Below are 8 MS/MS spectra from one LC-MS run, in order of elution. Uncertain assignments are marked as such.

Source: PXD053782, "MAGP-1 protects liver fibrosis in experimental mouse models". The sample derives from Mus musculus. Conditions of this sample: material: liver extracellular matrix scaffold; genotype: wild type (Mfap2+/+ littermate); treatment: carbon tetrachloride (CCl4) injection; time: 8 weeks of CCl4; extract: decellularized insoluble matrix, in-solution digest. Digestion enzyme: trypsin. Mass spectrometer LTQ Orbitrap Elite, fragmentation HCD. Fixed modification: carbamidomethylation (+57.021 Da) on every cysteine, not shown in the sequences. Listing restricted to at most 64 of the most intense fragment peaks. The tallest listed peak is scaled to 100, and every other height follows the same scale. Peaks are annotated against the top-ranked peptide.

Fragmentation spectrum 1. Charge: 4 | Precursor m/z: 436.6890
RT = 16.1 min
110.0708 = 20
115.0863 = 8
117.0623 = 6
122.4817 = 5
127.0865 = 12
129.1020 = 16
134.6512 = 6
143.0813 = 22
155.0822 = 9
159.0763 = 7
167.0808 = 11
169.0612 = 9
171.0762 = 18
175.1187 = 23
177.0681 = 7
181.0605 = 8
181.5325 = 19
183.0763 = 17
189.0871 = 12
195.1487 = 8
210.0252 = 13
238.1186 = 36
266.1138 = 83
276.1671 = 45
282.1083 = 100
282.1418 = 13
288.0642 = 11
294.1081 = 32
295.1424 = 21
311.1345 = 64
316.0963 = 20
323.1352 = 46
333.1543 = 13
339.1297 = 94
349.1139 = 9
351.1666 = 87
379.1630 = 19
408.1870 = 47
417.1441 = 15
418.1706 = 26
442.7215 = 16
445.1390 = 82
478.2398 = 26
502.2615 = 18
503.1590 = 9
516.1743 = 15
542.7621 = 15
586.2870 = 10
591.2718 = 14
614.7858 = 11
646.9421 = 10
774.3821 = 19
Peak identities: y_1 +R = 175.1187, y_2 +T = 276.1671, y_5 +EGE = 591.2718, y_7++ +HR = 442.7215, y_8++ +A = 478.2398, y_9++ +E = 542.7621, y_11++ +GS = 614.7858, b_3 +M[+15.9949]AD[-18.0106] = 316.0963, b_4 +E = 445.1390, b_5 +A = 516.1743, b_2-CH4SO = 155.0822, a_4 = 417.1441, imm H = 110.0708
Call: M[+15.9949]AD[-18.0106]EAGSEAHREGETR 0.80 or M[+15.9949]ADE[-18.0106]AGSEAHREGETR 0.05
The peaks do not settle the modification site.

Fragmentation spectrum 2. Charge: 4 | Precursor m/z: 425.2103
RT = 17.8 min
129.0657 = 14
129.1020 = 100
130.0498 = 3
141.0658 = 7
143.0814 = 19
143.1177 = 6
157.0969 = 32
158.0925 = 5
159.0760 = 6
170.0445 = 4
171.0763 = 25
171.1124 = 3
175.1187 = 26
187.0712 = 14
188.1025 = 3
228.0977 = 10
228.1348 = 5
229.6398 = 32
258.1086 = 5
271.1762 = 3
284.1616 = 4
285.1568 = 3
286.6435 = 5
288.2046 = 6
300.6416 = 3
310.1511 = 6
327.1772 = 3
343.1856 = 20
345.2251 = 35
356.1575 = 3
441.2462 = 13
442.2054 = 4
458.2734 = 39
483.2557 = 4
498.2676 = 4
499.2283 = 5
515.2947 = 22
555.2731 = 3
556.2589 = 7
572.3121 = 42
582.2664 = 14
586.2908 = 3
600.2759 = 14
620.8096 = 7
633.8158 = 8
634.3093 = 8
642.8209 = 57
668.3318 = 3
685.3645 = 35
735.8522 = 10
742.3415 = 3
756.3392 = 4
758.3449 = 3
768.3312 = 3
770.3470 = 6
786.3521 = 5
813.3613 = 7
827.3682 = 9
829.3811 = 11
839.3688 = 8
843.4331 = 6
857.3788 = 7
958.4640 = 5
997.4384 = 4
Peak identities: y_1 +R = 175.1187, y_2 +I = 288.2046, y_3 +G = 345.2251, y_4 +P[+15.9949] = 458.2734, y_4++ = 229.6398, y_5 +G = 515.2947, y_6 +G = 572.3121, y_7 +P[+15.9949] = 685.3645, y_7++ = 343.1856, y_9 +GT = 843.4331, y_10 +D = 958.4640, y_12++ +GR = 586.2908, y_13++ +P[+15.9949] = 642.8209, y_15++ +GE = 735.8522, b_2 +GV = 157.0969, b_3 +A = 228.1348, b_4 +G = 285.1568, y_1-NH3 = 158.0925, y_2-NH3 = 271.1762, y_4-NH3 = 441.2462, y_5-NH3 = 498.2676, y_7-NH3 = 668.3318, y_13-H2O++ = 633.8158, y_13-NH3++ = 634.3093, a_2 = 129.1020, int AG = 129.0657, int GT-H2O = 141.0658, int P[+15.9949]G-CO = 143.0814, int VA-CO = 143.1177, int GT = 159.0760, int P[+15.9949]G = 171.0763, int VA = 171.1124, int GE = 187.0712, int P[+15.9949]GG = 228.0977, int AGE = 258.1086, int P[+15.9949]GI = 284.1616, int P[+15.9949]GR = 327.1772, int P[+15.9949]GRD = 442.2054, int P[+15.9949]GRDG = 499.2283, int P[+15.9949]GRDGT = 600.2759
Call: GVAGEP[+15.9949]GRDGTP[+15.9949]GGP[+15.9949]GIR 0.90

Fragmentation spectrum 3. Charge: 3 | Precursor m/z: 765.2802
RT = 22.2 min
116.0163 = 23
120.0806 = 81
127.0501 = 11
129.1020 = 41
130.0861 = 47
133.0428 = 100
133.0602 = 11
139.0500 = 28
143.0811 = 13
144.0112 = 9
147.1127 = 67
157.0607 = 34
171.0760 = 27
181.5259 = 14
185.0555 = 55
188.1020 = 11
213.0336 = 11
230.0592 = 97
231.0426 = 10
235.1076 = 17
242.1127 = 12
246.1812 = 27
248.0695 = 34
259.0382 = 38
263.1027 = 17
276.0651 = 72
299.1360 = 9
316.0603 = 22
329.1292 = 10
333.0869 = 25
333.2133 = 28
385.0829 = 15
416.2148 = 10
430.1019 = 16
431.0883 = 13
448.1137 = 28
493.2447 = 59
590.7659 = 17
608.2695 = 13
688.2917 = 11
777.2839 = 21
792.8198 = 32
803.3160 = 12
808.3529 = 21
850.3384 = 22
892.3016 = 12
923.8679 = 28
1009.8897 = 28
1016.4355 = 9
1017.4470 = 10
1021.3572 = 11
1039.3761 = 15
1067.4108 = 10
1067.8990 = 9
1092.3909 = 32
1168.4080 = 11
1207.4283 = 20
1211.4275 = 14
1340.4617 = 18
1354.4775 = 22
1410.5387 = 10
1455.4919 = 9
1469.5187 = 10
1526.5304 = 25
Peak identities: y_1 +K = 147.1127, y_2 +V = 246.1812, y_3 +S = 333.2133, y_4 +C = 493.2447, y_5 +N[+0.9840] = 608.2695, y_7 +EA = 808.3529, y_10++ +RTD = 590.7659, y_13++ +CED = 792.8198, y_14++ +D = 850.3384, y_15++ +F = 923.8679, y_17++ +GD = 1009.8897, y_18++ +D = 1067.4108, b_2 +CD = 276.0651, b_3 +G = 333.0869, b_4 +D = 448.1137, y_1-H2O = 129.1020, y_1-NH3 = 130.0861, b_4-H2O = 430.1019, b_15-H2O++ = 892.3016, a_1 = 133.0428, a_2 = 248.0695, int DF-CO = 235.1076, int DF = 263.1027, imm F = 120.0806
Call: CDGDFDCEDRTDEAN[+0.9840]CSVK 0.99

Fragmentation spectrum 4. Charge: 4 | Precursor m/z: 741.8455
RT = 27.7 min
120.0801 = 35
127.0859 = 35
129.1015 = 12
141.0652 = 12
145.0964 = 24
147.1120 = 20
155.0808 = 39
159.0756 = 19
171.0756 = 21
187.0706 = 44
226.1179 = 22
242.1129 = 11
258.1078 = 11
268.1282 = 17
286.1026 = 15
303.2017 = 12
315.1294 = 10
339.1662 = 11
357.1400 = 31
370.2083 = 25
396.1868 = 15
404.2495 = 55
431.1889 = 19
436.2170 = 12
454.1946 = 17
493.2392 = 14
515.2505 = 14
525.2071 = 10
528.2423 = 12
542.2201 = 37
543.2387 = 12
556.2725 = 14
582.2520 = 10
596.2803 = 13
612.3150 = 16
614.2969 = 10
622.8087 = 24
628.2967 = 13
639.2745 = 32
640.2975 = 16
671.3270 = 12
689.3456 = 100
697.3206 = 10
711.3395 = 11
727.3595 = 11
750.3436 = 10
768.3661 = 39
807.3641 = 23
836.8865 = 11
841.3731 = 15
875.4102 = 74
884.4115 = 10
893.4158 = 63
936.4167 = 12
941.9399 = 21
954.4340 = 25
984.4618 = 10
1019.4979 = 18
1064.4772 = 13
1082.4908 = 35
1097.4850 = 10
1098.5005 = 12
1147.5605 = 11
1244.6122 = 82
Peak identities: y_1 +K = 147.1120, y_3 +GV = 303.2017, y_4 +T = 404.2495, y_7 +P[+15.9949]GD = 689.3456, y_9 +GE = 875.4102, y_13 = 1244.6122, y_13++ = 622.8087, y_18++ = 836.8865, y_19++ +P[+15.9949] = 893.4158, y_20++ +P = 941.9399, y_20+++ = 628.2967, b_2 +GE = 187.0706, b_3 +A = 258.1078, b_4 +G = 315.1294, b_7 +PP[+15.9949]G = 582.2520, b_9 +PA = 750.3436, b_10 +G = 807.3641, b_11 +F = 954.4340, b_13 +AG = 1082.4908, y_1-H2O = 129.1015, y_13-NH3++ = 614.2969, y_19-H2O++ = 884.4115, b_11-H2O = 936.4167, b_13-H2O = 1064.4772, a_2 = 159.0756, int GP-CO = 127.0859, int GP = 155.0808, int P[+15.9949]G = 171.0756, int AGP = 226.1179, int QP[+15.9949] = 242.1129, int GPP[+15.9949] = 268.1282, int P[+15.9949]GD = 286.1026, int AGPP[+15.9949] = 339.1662, int P[+15.9949]GAD = 357.1400, int P[+15.9949]GAK = 370.2083, int P[+15.9949]GPAG = 396.1868, int PP[+15.9949]GPA = 436.2170, int PP[+15.9949]GAD = 454.1946, int PP[+15.9949]GPAG = 493.2392, int P[+15.9949]GADGQ = 542.2201, int P[+15.9949]GDTGV = 543.2387, int P[+15.9949]GAKGE = 556.2725, imm F = 120.0801
Call: GEAGPP[+15.9949]GPAGFAGPP[+15.9949]GADGQP[+15.9949]GAKGEP[+15.9949]GDTGVK 0.65

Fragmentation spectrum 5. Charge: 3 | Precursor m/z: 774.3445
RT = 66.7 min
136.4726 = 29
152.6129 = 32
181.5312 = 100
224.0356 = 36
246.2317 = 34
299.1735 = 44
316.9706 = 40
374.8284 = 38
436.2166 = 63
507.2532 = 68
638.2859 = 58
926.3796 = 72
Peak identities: y_4 = 436.2166, y_5 +A = 507.2532, y_6 +M = 638.2859, y_8 +CQ = 926.3796, b_3 +QGL = 299.1735
Call: QGLCFAEVLQTM[+15.9949]CQMASSSR with an M+1 precursor 0.90

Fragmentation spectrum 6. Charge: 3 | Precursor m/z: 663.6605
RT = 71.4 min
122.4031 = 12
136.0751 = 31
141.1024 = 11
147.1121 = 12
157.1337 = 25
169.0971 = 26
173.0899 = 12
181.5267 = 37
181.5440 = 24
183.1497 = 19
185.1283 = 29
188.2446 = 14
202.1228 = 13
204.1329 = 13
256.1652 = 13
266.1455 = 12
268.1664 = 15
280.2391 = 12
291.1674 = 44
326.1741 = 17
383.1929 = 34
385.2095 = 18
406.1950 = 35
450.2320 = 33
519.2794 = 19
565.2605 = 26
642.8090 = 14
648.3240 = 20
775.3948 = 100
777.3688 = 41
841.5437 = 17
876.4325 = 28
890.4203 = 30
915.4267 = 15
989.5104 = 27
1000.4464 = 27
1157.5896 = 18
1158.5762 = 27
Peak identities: y_1 +K = 147.1121, y_2 +G = 204.1329, y_3 +S = 291.1674, y_4 +N[+0.9840] = 406.1950, y_5 +L = 519.2794, y_6 +E = 648.3240, y_7 +E = 777.3688, y_8 +V = 876.4325, y_9 +L = 989.5104, b_11 = 1000.4464
Call: VAGTGEGGLEELVEELN[+0.9840]SGK 0.90

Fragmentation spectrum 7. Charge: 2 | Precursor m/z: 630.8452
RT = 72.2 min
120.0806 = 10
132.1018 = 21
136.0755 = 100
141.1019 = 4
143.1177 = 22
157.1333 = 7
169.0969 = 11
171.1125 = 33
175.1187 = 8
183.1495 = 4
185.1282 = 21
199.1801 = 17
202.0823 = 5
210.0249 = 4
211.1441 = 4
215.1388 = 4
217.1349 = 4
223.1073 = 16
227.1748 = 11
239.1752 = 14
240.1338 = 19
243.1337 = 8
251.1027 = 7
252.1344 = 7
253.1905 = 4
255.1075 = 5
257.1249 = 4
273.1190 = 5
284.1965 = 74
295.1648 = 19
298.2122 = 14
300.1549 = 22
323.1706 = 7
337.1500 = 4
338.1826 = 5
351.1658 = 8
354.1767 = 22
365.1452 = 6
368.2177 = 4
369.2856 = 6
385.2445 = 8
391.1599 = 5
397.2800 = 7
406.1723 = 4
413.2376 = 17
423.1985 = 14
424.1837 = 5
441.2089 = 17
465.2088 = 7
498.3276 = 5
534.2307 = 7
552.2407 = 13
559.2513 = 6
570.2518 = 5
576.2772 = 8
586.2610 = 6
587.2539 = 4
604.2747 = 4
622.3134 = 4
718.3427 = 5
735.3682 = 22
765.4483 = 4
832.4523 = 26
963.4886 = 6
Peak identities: y_1 +L = 132.1018, y_2 +Y = 295.1648, y_7 = 735.3682, b_2 +GL = 171.1125, b_3 +L = 284.1965, b_4 +I = 397.2800, b_8 = 765.4483, y_7-NH3 = 718.3427, a_2 = 143.1177, a_4 = 369.2856, int PAA = 240.1338, int ANS-H2O = 255.1075, int AAN = 257.1249, int ANS = 273.1190, int PAAN = 354.1767, int NSY = 365.1452, int PAANS = 441.2089, int PAANSY = 604.2747, imm Y = 136.0755
Call: GLLIEPAANSYL 0.99

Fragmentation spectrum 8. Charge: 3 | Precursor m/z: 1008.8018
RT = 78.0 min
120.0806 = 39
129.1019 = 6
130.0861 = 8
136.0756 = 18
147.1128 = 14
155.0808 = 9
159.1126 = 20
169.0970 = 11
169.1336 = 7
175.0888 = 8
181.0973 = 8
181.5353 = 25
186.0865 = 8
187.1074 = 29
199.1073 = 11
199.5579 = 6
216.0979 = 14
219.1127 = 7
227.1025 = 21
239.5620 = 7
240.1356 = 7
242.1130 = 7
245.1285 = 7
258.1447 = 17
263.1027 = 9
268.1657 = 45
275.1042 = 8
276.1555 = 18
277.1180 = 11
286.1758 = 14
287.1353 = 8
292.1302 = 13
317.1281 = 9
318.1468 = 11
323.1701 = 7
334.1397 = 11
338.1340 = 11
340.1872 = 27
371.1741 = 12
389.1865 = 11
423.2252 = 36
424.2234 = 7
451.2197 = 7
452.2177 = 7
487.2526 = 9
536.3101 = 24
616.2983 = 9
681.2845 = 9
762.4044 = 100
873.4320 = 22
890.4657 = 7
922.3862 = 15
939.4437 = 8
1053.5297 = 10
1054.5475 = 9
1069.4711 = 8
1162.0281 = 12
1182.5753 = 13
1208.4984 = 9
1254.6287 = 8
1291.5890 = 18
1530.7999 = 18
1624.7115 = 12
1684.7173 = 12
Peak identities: y_1 +K = 147.1128, y_2 +E = 276.1555, y_3 +F = 423.2252, y_4 +L = 536.3101, y_6 +PE = 762.4044, y_7 +Q = 890.4657, y_8 +Y = 1053.5297, y_9 +E = 1182.5753, y_13 = 1684.7173, y_18++ = 1069.4711, b_2 +VS = 187.1074, b_3 +V = 286.1758, b_16 = 1624.7115, y_1-H2O = 129.1019, y_1-NH3 = 130.0861, y_2-H2O = 258.1447, y_7-NH3 = 873.4320, b_2-H2O = 169.0970, b_3-H2O = 268.1657, a_2 = 159.1126, int GP = 155.0808, int TP-H2O = 181.0973, int AN = 186.0865, int TP = 199.1073, int NT = 216.0979, int AF = 219.1127, int PE = 227.1025, int PSG = 242.1130, int FE = 277.1180, int ANT = 287.1353, int YQ = 292.1302, int MAN = 317.1281, int SVM = 318.1468, int PEL = 340.1872, int SVMA = 389.1865, int PELF = 487.2526, int PELFE = 616.2983, int PVEAFD[+21.9819] = 681.2845, imm F = 120.0806, imm Y = 136.0756
Call: VSVMANTPSGPVEAFDFAEYQPELFEK + a sodium ion in place of a proton (+21.982 Da) (site open) 0.90